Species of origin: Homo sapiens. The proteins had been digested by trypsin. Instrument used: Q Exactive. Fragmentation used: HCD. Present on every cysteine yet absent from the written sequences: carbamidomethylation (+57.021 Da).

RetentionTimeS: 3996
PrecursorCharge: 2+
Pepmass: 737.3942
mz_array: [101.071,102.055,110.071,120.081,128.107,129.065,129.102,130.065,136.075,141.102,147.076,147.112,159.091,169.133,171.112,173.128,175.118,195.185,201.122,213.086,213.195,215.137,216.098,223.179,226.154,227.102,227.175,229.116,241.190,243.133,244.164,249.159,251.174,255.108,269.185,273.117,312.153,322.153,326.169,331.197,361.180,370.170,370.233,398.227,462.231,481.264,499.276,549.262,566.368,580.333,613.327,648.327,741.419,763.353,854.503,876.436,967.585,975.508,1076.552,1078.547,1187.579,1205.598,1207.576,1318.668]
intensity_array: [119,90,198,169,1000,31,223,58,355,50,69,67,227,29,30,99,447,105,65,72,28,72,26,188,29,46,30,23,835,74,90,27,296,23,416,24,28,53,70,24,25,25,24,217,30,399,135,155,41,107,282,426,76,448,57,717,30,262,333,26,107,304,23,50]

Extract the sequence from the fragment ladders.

The 2+ precursor at m/z 737.3942 corresponds to a neutral mass of 1472.774 Da.

y series | from C-terminus | start H2O + H+ (19.018):
y1 175.118: +156.100 = R
y 361.180: +186.062 = a gap, perhaps W, or A + D, or E + G
y 462.231: +101.051 = T
y 549.262: +87.031 = S
y 648.327: +99.065 = V
y 763.353: +115.026 = D
y 876.436: +113.083 = L/I
y 975.508: +99.072 = V
y 1076.552: +101.044 = T
y 1205.598: +129.046 = E
y 1318.668: +113.070 = L/I
Subtracting the last y ion from MH+: 155.11 = L/I with the terminal +42.01

b ladder (N-terminus first), start = proton (1.007):
b 269.185: +268.178 = residues left unassigned
b 398.227: +129.042 = E
b 499.276: +101.049 = T

From these steps alone: [Acetyl]-LLETVLDVST[186.062]R. Any L could be I.

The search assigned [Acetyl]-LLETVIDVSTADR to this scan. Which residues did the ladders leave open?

186.062 = AD (calculated 186.064)
Whole peptide: calculated 1472.772 Da, measured 1472.774.

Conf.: 85%
Matched peaks: 102.055 -> immonium E, 128.107 -> a1+, 173.128 -> TV-CO internal, 175.118 -> y1+, 201.122 -> TV internal, 215.137 -> LE-CO internal, 229.116 -> ID internal, 241.190 -> a2+, 243.133 -> LE internal, 251.174 -> b2-H2O+, 269.185 -> b2+, 273.117 -> y2-NH3+, 361.180 -> y3+, 370.233 -> a3+, 398.227 -> b3+, 462.231 -> y4+, 481.264 -> b4-H2O+, 499.276 -> b4+, 549.262 -> y5+, 580.333 -> b5-H2O+, 648.327 -> y6+, 763.353 -> y7+, 876.436 -> y8+, 975.508 -> y9+, 1076.552 -> y10+, 1187.579 -> y11-H2O+, 1205.598 -> y11+, 1318.668 -> y12+